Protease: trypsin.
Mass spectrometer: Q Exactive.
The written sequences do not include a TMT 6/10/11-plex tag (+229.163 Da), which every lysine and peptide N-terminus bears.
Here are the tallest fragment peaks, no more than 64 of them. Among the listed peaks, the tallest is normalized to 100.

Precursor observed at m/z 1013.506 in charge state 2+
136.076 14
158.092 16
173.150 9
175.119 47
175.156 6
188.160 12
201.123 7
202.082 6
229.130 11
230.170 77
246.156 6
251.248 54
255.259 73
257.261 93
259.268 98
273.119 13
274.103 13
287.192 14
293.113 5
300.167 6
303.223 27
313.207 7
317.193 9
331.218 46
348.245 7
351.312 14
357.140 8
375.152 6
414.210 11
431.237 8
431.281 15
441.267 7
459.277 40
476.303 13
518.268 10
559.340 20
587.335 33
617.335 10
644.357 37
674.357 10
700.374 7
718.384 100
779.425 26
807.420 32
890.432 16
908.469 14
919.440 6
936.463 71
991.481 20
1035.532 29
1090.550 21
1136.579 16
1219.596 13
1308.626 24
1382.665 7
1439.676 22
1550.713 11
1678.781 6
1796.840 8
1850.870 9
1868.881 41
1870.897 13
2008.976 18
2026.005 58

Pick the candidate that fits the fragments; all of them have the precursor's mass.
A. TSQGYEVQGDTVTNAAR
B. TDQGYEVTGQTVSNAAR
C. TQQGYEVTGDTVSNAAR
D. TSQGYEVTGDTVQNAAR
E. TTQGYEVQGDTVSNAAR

Answer: C, TQQGYEVTGDTVSNAAR.

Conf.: 99%
Peak labels:
m/z 136.076: immonium Y
m/z 158.092: y1-17
m/z 175.119: y1
m/z 201.123: internal-VT
m/z 202.082: internal-SN
m/z 229.130: y2-17
m/z 230.170: cleaved tag
m/z 246.156: y2
m/z 273.119: internal-SNA
m/z 274.103: internal-TGD
m/z 293.113: internal-YE
m/z 300.167: y3-17
m/z 303.223: a1
m/z 317.193: y3
m/z 331.218: b1
m/z 375.152: internal-TGDT
m/z 414.210: y4-17
m/z 431.237: y4
m/z 431.281: a2
m/z 441.267: b2-18
m/z 459.277: b2
m/z 518.268: y5
m/z 559.340: a3
m/z 587.335: b3
m/z 617.335: y6
m/z 644.357: b4
m/z 700.374: y7-18
m/z 718.384: y7
m/z 779.425: a5
m/z 807.420: b5
m/z 890.432: y9
m/z 908.469: a6
m/z 919.440: b6-17
m/z 936.463: b6
m/z 991.481: y10
m/z 1035.532: b7
m/z 1090.550: y11
m/z 1136.579: b8
m/z 1219.596: y12
m/z 1308.626: b10
m/z 1382.665: y13
m/z 1439.676: y14
m/z 1550.713: y15-17
m/z 1678.781: y16-17
m/z 2026.005: precursor